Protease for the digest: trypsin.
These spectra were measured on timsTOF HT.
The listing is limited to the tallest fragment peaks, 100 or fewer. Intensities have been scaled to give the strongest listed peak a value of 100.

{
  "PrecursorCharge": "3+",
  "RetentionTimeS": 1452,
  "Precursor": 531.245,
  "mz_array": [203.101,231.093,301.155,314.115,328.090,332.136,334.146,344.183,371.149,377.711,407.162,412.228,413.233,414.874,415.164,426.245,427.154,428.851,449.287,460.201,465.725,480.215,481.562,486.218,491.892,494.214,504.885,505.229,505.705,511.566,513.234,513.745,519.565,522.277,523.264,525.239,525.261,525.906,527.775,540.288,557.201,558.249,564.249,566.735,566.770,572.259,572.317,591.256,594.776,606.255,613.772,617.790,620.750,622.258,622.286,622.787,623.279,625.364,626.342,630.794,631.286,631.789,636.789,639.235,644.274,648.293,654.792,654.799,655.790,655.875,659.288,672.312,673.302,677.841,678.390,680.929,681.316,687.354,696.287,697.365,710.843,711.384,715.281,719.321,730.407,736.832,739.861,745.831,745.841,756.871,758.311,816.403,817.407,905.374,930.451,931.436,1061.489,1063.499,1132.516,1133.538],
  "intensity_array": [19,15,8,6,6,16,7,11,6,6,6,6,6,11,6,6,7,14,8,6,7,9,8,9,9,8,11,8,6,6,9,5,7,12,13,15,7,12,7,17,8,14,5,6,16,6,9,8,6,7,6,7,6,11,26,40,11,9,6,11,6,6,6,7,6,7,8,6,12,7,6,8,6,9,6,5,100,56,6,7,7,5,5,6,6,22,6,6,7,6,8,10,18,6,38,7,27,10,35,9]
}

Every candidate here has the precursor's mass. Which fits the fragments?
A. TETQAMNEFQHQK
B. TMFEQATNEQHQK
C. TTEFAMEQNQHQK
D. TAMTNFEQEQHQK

(A)
Ion matches (b and y): 17 for A, 4 for B, 6 for C and 4 for D.

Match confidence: 99%
Peak assignments:
681.32 → y11++
687.35 → y5
930.45 → y7
1132.52 → y9
1061.49 → y8
622.29 → y10-NH3++
736.83 → y12-H2O++
203.10 → a2
540.29 → y4
566.77 → y9++
525.24 → precursor-H2O+++
231.09 → b2
558.25 → y9-NH3++
523.26 → y4-NH3
522.28 → y4-H2O
344.18 → y5++
630.79 → y10++
816.40 → y6
513.23 → b5-H2O
758.31 → b7-H2O
672.31 → y11-H2O++
745.84 → y12++
465.73 → y7++
460.20 → b4
905.37 → b8
644.27 → b6-H2O
412.23 → y3
659.29 → b11++